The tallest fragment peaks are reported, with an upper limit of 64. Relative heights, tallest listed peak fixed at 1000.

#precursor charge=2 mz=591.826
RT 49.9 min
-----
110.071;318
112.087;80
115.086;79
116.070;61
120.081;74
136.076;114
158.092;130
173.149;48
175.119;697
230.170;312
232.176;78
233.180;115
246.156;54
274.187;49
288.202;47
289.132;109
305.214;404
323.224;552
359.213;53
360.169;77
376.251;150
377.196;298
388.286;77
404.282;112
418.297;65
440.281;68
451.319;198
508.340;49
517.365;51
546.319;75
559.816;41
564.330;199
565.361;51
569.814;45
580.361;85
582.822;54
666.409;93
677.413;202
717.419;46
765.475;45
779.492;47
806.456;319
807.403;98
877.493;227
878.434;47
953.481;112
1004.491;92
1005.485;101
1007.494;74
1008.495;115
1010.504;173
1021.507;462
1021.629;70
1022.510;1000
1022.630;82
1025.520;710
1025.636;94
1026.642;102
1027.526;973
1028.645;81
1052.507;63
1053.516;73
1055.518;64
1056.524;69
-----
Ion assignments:
| m/z | ion |
|---|---|
| 175.119 | y(1) |
| 377.196 | y(3) |
| 807.403 | y(7) |
| 376.251 | b(1) |
| 564.330 | b(3) |
| 677.413 | b(4) |
| 806.456 | b(5) |
| 877.493 | b(6) |
| 158.092 | y(1)-NH3 |
| 289.132 | y(2)-NH3 |
| 360.169 | y(3)-NH3 |
| 546.319 | b(3)-H2O |
| 582.822 | p-H2O²⁺ |
| 112.087 | immonium R-NH3 |
| 305.214 | tag ion |
Putative peptide: (tmtpro)-ASTLEAMR (near certain, 99%)
Modifications: a TMTpro tag on the N-terminus | Formula: C43[13C]7H88N12[15N]2O16S | Monoisotopic mass: 1181.6399 Da | Explained intensity: 29% | Backbone bonds with an ion: 6 of 7 | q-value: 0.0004 | Source protein: Mitogen-activated protein kinase 3 (MAPK3, P27361) | Location: 109-116 | Residues the ladder does not order: S2-T3

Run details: Sample source (organism): Homo sapiens. Digest: trypsin. Measured on Orbitrap Exploris 480 (HCD).